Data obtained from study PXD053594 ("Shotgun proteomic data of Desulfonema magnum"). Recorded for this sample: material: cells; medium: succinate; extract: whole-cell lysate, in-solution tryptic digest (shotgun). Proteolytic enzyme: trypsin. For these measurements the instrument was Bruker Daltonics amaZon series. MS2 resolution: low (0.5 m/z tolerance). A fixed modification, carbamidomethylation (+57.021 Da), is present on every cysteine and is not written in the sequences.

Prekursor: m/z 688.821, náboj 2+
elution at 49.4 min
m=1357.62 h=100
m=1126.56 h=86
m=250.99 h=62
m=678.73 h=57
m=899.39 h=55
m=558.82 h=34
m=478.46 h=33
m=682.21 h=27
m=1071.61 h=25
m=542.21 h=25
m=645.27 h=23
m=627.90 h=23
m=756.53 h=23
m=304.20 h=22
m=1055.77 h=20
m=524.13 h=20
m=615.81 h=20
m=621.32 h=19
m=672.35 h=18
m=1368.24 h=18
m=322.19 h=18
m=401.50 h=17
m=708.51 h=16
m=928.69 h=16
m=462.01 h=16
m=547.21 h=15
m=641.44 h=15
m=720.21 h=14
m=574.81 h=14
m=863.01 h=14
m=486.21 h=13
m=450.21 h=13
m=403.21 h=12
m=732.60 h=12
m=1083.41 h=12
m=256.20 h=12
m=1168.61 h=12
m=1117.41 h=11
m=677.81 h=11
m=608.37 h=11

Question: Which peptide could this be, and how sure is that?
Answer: HLAGVYDGEEMR
Est. probability: 99%

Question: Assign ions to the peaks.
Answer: [(1126.56, "y10"), (250.99, "b2"), (899.39, "y7"), (478.46, "b5"), (1071.61, "b10"), (756.53, "b7"), (304.20, "b3-H2O"), (1055.77, "y9"), (621.32, "y5"), (322.19, "b3"), (547.21, "y4-NH3"), (641.44, "b6"), (450.21, "y7++ or a5")]

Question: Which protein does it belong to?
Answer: receptor protein-tyrosine kinase (dnm_051250, A0A975BP15), residues 102 to 113.

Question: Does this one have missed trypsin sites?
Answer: None were missed.